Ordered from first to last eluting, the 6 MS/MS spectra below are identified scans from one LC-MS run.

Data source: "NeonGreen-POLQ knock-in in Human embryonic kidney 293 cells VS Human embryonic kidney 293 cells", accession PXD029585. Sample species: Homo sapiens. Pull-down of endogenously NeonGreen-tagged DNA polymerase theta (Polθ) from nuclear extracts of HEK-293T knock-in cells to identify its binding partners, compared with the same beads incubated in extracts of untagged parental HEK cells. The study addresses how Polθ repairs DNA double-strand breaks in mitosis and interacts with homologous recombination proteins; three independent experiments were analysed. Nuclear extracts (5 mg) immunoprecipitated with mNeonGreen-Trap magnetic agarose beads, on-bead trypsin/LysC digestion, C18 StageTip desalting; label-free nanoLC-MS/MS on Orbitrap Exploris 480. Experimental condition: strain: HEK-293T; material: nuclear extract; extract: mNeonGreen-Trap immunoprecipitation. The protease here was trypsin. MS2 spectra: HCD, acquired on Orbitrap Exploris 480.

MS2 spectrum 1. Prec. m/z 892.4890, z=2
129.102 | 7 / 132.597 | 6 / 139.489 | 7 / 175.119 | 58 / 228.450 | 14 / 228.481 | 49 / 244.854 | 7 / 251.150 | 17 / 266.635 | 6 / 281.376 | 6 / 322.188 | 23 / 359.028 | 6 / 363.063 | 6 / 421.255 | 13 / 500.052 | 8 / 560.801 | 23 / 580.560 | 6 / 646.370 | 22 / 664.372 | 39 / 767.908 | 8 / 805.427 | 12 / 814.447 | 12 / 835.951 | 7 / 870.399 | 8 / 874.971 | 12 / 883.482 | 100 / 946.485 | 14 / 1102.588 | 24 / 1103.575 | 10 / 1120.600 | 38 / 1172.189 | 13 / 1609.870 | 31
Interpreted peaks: {"883.482": "prec-H2O^2", "175.119": "y1", "664.372": "b6", "1120.600": "y10", "1609.870": "b15", "1102.588": "y10-H2O", "560.801": "y10^2", "322.188": "b3", "646.370": "b6-H2O", "251.150": "b2", "421.255": "b4", "805.427": "b15^2", "1103.575": "y10-NH3", "835.951": "y15^2"}
Match: IHAVKDHGLQAPRADR
Confidence in the match: 0.90
Cleavages seen: 6 of 15 | Source protein: Isoform 2 of Myc-associated zinc finger protein (MAZ, P56270-2)

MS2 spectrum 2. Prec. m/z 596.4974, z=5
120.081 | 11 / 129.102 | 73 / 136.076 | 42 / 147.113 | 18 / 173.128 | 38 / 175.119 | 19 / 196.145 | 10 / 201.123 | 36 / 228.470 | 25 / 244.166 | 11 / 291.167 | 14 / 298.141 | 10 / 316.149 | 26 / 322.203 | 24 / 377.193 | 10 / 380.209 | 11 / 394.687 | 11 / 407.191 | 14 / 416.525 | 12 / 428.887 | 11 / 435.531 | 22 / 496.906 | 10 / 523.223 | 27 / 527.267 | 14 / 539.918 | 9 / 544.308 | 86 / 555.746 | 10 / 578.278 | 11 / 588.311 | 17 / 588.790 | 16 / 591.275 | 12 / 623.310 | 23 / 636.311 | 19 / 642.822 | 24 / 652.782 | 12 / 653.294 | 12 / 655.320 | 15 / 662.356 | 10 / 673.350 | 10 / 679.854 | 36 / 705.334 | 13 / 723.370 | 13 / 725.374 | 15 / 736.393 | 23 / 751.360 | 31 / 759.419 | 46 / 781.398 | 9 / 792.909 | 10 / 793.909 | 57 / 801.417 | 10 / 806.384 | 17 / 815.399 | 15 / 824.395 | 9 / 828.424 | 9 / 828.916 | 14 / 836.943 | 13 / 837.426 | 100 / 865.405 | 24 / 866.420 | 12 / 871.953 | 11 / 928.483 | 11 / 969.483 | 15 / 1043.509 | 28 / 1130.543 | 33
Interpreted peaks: {"759.419": "y7", "136.076": "imm. Y", "435.531": "b12^3", "175.119": "y1", "588.311": "y5-NH3", "652.782": "b12^2", "416.525": "b11^3", "380.209": "y7^2", "555.746": "b10^2", "377.193": "b3", "496.906": "b14^3", "662.356": "y6", "781.398": "y15^2", "539.918": "b15^3"}
Match: RYGPPHETDGHGLAEATQSSKPGSVMLR
Confidence in the match: 0.90
Cleavages seen: 10 of 27 | Source protein: Transcription factor 20 (TCF20, Q9UGU0)

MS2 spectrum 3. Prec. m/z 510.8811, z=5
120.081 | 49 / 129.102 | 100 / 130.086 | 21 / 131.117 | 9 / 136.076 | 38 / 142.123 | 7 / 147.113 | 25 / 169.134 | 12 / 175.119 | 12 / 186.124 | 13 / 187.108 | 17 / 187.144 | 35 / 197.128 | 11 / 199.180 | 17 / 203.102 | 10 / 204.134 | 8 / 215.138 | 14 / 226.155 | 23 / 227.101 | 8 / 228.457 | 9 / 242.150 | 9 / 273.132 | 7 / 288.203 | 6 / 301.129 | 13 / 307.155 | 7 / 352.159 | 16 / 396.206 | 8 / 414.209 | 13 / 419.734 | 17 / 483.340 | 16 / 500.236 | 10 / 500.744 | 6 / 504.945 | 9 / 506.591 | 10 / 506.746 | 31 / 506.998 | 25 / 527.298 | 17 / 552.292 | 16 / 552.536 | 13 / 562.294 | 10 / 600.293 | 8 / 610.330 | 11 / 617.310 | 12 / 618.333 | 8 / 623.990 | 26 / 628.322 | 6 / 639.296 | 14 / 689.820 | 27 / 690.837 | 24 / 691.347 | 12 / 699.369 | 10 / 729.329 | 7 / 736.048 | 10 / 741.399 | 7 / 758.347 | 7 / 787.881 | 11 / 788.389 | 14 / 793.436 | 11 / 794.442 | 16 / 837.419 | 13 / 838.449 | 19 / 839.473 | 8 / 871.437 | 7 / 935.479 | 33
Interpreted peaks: {"129.102": "y1-H2O", "120.081": "imm. F", "187.144": "a2", "935.479": "y17^2", "623.990": "y17^3", "147.113": "y1", "690.837": "y12^2", "130.086": "y1-NH3", "215.138": "b2", "788.389": "y14^2 13C", "837.419": "y15^2", "617.310": "y11^2", "197.128": "b2-H2O", "787.881": "y14^2", "506.591": "y13^3", "562.294": "y5", "307.155": "y8^3"}
Match: LTLQPKPVVGHFSARELDGDRSK
Confidence in the match: 0.90
Cleavages seen: 10 of 22 | Source protein: Kinesin-like protein KIF18B (KIF18B, Q86Y91)

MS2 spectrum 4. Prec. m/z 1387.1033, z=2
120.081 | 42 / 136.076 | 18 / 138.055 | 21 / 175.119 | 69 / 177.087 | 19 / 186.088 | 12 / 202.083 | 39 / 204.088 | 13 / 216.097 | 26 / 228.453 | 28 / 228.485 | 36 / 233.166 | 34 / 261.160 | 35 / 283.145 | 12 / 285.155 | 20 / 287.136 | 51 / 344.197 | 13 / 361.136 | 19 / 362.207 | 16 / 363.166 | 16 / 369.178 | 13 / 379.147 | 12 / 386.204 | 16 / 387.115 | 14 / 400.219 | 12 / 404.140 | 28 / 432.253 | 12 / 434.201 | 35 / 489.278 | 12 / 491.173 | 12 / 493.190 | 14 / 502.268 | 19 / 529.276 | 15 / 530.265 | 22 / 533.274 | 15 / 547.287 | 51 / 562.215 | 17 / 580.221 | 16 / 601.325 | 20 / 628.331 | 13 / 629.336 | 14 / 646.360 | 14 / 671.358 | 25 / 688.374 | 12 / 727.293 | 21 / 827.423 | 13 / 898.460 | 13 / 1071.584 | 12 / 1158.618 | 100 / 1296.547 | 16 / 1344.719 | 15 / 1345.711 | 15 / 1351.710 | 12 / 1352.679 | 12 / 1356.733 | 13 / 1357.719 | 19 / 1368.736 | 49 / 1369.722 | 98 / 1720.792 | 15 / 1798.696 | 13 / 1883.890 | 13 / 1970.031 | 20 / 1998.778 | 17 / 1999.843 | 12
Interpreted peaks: {"287.136": "int(TNA)", "547.287": "b5", "120.081": "imm. F", "261.160": "b2", "434.201": "int(FTNA)", "233.166": "a2", "404.140": "int(SNSD)", "530.265": "b5-NH3", "727.293": "y7", "285.155": "int(NAV)", "361.136": "y4-H2O", "177.087": "y2", "136.076": "imm. Y", "562.215": "y6-H2O", "1296.547": "y11", "580.221": "y6", "386.204": "int(TNAV)", "362.207": "b3", "363.166": "int(FTN)", "529.276": "b5-H2O", "1720.792": "b15", "646.360": "b6", "493.190": "y5", "629.336": "b6-NH3", "1798.696": "y15", "344.197": "b3-H2O", "379.147": "y4"}
Match: LFTNAVESLDEEEKDYYFSNSDSA
Confidence in the match: 0.99
Cleavages seen: 12 of 23 | Source protein: Mis18-binding protein 1 (MIS18BP1, Q6P0N0)

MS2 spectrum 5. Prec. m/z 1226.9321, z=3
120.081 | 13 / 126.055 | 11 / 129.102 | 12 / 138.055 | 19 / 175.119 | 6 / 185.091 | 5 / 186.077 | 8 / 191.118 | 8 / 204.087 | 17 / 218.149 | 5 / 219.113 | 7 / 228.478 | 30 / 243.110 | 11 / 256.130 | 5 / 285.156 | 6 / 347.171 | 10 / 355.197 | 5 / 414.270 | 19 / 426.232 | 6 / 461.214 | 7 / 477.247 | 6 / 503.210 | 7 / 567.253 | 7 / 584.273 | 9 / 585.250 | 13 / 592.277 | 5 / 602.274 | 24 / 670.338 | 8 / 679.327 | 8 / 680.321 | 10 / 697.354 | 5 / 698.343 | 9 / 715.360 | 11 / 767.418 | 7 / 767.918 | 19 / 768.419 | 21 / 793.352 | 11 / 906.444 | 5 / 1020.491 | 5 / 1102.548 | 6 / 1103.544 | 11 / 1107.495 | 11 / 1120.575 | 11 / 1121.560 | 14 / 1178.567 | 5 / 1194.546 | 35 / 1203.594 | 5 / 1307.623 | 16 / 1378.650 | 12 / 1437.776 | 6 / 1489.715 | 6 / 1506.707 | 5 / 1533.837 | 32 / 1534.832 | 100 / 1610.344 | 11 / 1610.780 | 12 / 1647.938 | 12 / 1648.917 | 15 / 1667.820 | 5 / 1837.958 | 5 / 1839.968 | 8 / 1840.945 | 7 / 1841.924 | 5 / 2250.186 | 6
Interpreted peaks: {"1194.546": "y11", "1307.623": "y12", "120.081": "imm. F", "1378.650": "y13", "129.102": "y1-H2O", "793.352": "y7", "1107.495": "y10", "347.171": "b3", "191.118": "a2", "219.113": "b2", "461.214": "b4", "477.247": "y4", "1489.715": "y14-NH3", "592.277": "y5", "1506.707": "y14", "906.444": "y8", "1020.491": "y9"}
Match: AFQNPSTVTLMKPSSFTTSFQAISSNINSDNCLK
Confidence in the match: 0.90
Cleavages seen: 13 of 33 | Source protein: Kinesin-like protein KIF18A (KIF18A, Q8NI77)

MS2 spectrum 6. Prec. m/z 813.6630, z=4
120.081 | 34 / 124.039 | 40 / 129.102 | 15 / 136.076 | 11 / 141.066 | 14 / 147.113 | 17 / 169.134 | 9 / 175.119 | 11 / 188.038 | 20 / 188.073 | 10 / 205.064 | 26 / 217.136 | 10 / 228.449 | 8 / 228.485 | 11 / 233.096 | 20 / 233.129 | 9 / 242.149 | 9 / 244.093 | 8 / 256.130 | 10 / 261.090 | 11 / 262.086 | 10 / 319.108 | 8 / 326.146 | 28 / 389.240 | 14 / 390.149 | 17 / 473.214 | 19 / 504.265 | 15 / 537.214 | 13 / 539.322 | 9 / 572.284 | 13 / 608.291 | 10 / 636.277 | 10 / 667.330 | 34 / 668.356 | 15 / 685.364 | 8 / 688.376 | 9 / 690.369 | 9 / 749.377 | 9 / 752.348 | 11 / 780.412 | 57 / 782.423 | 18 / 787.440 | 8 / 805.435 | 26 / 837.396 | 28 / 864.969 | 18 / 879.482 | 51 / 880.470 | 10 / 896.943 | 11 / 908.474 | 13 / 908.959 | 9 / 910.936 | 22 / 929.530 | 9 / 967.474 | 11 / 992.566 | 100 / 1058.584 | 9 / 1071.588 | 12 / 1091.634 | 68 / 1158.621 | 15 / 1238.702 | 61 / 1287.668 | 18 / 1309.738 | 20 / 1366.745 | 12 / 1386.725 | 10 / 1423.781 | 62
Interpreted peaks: {"120.081": "imm. F", "837.396": "b14^2", "910.936": "b15^2", "147.113": "y1", "129.102": "y1-H2O", "136.076": "imm. Y", "752.348": "b12^2", "967.474": "b16^2", "929.530": "y9"}
Match: FVDESHNLREEFIGFLPYEADAEILAVK
Confidence in the match: 0.90
Cleavages seen: 6 of 27 | Source protein: 52 kDa repressor of the inhibitor of the protein kinase (THAP12, O43422)
Likely also present: GM[Oxidation]GGAFVLVLYDEIK (2+), giving b2 205.064, b3 262.086, b4 319.108, y3 389.240, y4 504.265, b6 537.214, b7 636.277, y5 667.330, y6 780.412, y7 879.482, y8 992.566, y9 1091.634, y10 1238.702, y11 1309.738, y13 1423.781